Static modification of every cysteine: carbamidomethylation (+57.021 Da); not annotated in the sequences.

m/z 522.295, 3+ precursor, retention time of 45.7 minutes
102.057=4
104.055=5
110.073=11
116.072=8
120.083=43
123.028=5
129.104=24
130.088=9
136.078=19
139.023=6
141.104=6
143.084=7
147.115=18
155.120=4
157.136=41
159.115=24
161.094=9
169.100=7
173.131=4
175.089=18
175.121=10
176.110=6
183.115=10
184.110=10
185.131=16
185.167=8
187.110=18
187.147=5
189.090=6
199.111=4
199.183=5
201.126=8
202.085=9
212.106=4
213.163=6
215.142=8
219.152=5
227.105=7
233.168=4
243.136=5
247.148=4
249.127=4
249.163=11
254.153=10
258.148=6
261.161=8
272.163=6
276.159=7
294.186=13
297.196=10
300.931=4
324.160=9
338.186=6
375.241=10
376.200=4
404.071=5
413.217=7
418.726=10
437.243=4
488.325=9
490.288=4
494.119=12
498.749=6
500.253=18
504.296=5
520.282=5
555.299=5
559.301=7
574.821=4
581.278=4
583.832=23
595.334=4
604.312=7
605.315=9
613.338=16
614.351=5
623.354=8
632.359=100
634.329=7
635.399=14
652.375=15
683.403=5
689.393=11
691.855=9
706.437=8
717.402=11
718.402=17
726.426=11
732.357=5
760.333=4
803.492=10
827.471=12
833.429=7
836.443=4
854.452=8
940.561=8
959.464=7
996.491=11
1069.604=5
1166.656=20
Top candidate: VSNPPELTLLSHEK isolated at M+1
Posterior probability: 0.90
Modified residues: none | Formula: C69H114N18O23 | Calculated monoisotopic mass: 1562.8304 Da | Explained intensity: 37% | Bonds covered: 12 of 13 | Precursor neutral mass: 1563.863 Da (M+1 peak)
Annotated peaks: 147.115 -> y1, 276.159 -> y2, 413.217 -> y3, 500.253 -> y4, 613.338 -> y5, 726.426 -> y6, 827.471 -> y7, 940.561 -> y8, 1069.604 -> y9, 1166.656 -> y10, 583.832 -> y10^2+, 632.359 -> y11^2+, 187.110 -> b2, 129.104 -> y1-H2O, 130.088 -> y1-NH3, 258.148 -> y2-H2O, 574.821 -> y10-H2O^2+, 623.354 -> y11-H2O^2+, 169.100 -> b2-H2O, 159.115 -> a2, 324.160 -> int. PPE, 338.186 -> int. LSH, 437.243 -> int. PPEL, 102.057 -> imm. E, 110.073 -> imm. H

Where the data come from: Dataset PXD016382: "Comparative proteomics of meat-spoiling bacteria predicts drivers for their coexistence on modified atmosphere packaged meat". Recorded for this sample: material: bacterial cells; medium: meat simulation medium; time: exponential growth phase. The protease used was trypsin. Instrument and fragmentation method: Q Exactive HF-X, HCD.